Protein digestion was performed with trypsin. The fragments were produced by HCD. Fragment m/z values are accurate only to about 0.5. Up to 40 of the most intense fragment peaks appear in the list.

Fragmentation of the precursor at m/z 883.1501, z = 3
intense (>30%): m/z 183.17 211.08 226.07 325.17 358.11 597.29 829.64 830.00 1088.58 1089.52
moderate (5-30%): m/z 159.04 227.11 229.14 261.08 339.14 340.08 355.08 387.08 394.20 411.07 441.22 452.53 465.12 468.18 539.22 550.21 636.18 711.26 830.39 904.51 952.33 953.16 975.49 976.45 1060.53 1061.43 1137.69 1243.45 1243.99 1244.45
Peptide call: KGGPPLPQEAIPLQEELPAPQVPIE (confidence 0.90)
Bond coverage: 6 of 24; Measured neutral mass: 2646.428 Da; Residues whose order the peaks leave open: K1-L6, P7-E9, P12-V22, I24-E25
Identified fragments: [(1088.58, "b(11)"), (358.11, "y(3)"), (226.07, "b(3)-NH3"), (1089.52, "b(11) isotope"), (550.21, "b(6)"), (975.49, "b(10)"), (904.51, "b(9)"), (1060.53, "a(11)"), (976.45, "b(10) isotope"), (261.08, "y(2)")]